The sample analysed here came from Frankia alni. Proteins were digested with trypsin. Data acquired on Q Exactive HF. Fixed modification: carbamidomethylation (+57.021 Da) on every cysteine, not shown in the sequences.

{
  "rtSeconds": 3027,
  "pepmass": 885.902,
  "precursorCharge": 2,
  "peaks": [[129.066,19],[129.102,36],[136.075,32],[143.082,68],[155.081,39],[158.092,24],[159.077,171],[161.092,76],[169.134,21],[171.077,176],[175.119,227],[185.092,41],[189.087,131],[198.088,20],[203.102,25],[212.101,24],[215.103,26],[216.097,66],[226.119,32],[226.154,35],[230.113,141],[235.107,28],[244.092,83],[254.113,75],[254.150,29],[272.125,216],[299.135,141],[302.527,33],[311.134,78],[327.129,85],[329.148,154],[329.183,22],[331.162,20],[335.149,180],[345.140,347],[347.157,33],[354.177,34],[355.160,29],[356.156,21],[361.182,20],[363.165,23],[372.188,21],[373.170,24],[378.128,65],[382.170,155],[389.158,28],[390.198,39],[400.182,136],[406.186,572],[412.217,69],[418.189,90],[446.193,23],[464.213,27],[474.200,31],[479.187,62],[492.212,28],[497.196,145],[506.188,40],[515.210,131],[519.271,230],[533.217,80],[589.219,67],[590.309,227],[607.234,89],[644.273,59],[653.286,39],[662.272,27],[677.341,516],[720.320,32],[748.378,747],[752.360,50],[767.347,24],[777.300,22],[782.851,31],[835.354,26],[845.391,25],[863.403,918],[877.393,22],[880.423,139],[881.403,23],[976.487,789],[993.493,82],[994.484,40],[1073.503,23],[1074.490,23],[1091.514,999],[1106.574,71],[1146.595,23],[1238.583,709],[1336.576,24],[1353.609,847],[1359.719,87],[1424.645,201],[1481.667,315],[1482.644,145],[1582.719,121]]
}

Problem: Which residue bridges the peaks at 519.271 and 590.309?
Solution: The gap amounts to 71.038; the matching residue is alanine (A) at residue mass 71.037.

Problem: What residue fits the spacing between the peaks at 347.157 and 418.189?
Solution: For a gap of 71.032, the match is alanine (A), with residue mass 71.037.

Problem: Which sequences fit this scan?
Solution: STTGADFDLDASAIACR (prob. 99%)

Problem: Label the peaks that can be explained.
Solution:
129.066 → int. GA
158.092 → y1-NH3
159.077 → int. TG
161.092 → a2
171.077 → b2-H2O
175.119 → y1
185.092 → int. TT-H2O
189.087 → b2
203.102 → int. TT
212.101 → int. TGA-H2O
230.113 → int. TGA
244.092 → int. GAD
272.125 → b3-H2O
329.148 → b4-H2O
331.162 → int. TTGA
335.149 → y2
345.140 → int. TGAD
347.157 → b4
378.128 → int. DFD
389.158 → y3-NH3
390.198 → a5
400.182 → b5-H2O
406.186 → y3
418.189 → b5
515.210 → b6-H2O
519.271 → y4
533.217 → b6
590.309 → y5
662.272 → b7-H2O
677.341 → y6
748.378 → y7
777.300 → b8-H2O
782.851 → y15-H2O^2
845.391 → y8-H2O
863.403 → y8
877.393 → parent-NH3^2
976.487 → y9
1073.503 → y10-H2O
1074.490 → y10-NH3
1091.514 → y10
1238.583 → y11
1336.576 → y12-NH3
1353.609 → y12
1424.645 → y13
1481.667 → y14
1582.719 → y15

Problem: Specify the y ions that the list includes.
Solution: y1, y2, y3, y4, y5, y6, y7, y8, y9, y10, y11, y12, y13, y14 and y15.

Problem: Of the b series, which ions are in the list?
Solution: b2, b4, b5 and b6.

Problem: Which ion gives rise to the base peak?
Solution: Ion: y10. m/z: 1091.514. Corresponds to the last 10 residues (DLDASAIACR), charge 1+.